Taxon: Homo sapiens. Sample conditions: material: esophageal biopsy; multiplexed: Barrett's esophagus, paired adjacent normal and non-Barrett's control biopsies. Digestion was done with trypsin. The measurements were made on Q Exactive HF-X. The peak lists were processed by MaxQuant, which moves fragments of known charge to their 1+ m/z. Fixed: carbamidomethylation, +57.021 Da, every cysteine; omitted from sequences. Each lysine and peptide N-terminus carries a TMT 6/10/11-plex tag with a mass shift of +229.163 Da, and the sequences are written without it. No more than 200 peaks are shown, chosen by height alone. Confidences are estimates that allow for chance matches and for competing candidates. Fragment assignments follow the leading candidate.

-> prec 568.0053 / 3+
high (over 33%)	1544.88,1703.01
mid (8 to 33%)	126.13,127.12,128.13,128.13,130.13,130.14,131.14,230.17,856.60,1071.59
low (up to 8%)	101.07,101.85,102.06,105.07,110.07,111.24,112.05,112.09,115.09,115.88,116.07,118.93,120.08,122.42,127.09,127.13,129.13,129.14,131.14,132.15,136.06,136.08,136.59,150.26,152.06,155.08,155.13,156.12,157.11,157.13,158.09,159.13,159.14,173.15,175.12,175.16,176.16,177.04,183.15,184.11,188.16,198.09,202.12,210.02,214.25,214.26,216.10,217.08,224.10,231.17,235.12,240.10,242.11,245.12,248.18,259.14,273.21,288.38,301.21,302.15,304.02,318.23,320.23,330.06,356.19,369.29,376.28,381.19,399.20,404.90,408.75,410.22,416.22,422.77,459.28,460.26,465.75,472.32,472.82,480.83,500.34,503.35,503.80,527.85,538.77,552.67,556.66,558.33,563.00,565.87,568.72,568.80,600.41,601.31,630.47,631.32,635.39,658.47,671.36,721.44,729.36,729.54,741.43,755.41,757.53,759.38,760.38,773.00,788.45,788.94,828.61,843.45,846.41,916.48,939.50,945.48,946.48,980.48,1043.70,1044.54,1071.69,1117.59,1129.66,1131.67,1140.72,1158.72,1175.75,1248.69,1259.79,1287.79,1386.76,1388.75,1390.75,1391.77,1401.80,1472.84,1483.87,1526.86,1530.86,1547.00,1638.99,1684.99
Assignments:
- 175.12: y1 +R
- 416.22: y4 +PGS
- 631.32: y6 +SQ
- 759.38: y7 +Q
- 846.41: y8 +S
- 945.48: y9 +V
- 1044.54: y10 +V
- 1401.80: y11 +K
- 301.21: b1 +A
- 658.47: b2 +K
- 757.53: b3 +V
- 856.60: b4 +V
- 472.32: b5^2 +S
- 1071.69: b6 +Q
- 1158.72: b7 +S
- 157.11: y1-H2O
- 158.09: y1-NH3
- 245.12: y2-NH3
- 302.15: y3-NH3
- 399.20: y4-NH3
- 1140.72: b7-H2O
- 273.21: a1
- 630.47: a2
- 729.54: a3
- 828.61: a4
- 1043.70: a6
- 224.10: int. PGS-H2O
- 242.11: int. PGS
- 101.07: immonium Q
- 112.09: immonium R-NH3
- 230.17: whole tag
- 126.13: reporter ion
- 127.12: reporter ion
- 127.13: reporter ion
- 128.13: reporter ion
- 128.13: reporter ion
- 129.13: reporter ion
- 129.14: reporter ion
- 130.13: reporter ion
- 130.14: reporter ion
- 131.14: reporter ion
- 131.14: reporter ion
- 132.15: reporter ion 13C
- 231.17: whole tag 13C
- 472.82: b5^2 13C
Proposed peptides:
1. AKVVSQSQPGSR (99%)
Modified residues: only the fixed ones; Molecular formula: C67[13C]8H130N20[15N]2O22; Calculated mass: 1700.9939 Da; Precursor mass error: +0.1 ppm; Matched intensity: 44%; Bond coverage: 9 of 11; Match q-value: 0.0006; From protein: Isoform 4 of CLIP-associating protein 1 (CLASP1, Q7Z460-4); Measured neutral mass: 1700.994 Da; Residues whose order the peaks leave open: P9-S11